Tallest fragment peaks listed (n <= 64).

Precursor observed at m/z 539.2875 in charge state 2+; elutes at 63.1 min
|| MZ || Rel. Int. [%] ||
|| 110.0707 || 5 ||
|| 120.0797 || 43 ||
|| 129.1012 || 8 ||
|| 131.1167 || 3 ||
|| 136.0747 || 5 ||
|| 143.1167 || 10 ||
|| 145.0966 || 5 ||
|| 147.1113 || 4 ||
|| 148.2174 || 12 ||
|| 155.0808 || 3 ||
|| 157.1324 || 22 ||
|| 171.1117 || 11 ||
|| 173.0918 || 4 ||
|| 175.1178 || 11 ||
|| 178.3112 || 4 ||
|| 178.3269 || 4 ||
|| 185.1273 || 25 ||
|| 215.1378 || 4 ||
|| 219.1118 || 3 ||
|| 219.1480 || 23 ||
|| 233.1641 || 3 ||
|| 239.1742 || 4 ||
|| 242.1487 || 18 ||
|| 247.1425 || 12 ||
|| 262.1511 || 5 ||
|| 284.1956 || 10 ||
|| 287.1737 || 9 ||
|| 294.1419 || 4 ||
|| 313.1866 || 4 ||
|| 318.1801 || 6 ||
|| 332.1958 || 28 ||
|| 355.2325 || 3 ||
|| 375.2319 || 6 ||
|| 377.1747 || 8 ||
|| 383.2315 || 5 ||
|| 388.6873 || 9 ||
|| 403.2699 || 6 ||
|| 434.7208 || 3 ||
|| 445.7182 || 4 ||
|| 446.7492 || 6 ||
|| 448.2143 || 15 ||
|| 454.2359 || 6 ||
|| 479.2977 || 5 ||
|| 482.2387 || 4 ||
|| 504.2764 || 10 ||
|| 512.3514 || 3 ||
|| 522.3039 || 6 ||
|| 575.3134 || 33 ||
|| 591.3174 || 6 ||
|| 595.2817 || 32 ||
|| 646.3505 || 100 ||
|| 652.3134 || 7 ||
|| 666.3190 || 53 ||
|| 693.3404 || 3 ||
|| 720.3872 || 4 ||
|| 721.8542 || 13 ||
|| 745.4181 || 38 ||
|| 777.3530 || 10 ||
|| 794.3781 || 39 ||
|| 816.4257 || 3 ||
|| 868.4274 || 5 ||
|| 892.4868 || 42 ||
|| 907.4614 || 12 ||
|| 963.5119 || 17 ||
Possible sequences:
1. GLLQAFASDR [almost certain, 99%]
Modifications: none; Calculated monoisotopic mass: 1076.5615 Da; Mass error: -0.9 ppm; Explained intensity: 34%; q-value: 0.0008; Neutral mass: 1076.560 Da; Order taken from the database: G1-L2, S8-D9
Annotation:
y1 175.1178
y3 377.1747
y4 448.2143
y5 595.2817
y6 666.3190
y7 794.3781
y8 907.4614
y8(2+) 454.2359
b2 171.1117
b3 284.1956
y7-NH3 777.3530
y7-H2O(2+) 388.6873
y8-NH3(2+) 445.7182
a2 143.1167
int. LQA 313.1866
int. LLQ 355.2325
imm F 120.0797
Another precursor seems to contribute: LAFVAAELSR/2 at m/z 538.81, with b2 185.1273, y2 262.1511, b3 332.1958, y3 375.2319, y4 504.2764, y5 575.3134, y6 646.3505, y7 745.4181, y8 892.4868

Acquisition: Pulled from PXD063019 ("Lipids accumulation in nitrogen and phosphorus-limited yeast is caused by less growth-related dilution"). The study's record names Yarrowia lipolytica and Rhodotorula toruloides. The sample: strain: IFO0880; material: cells; method: label-free data-dependent acquisition, Orbitrap Fusion Lumos. Digestion protease: trypsin. Precursor fragmentation: HCD.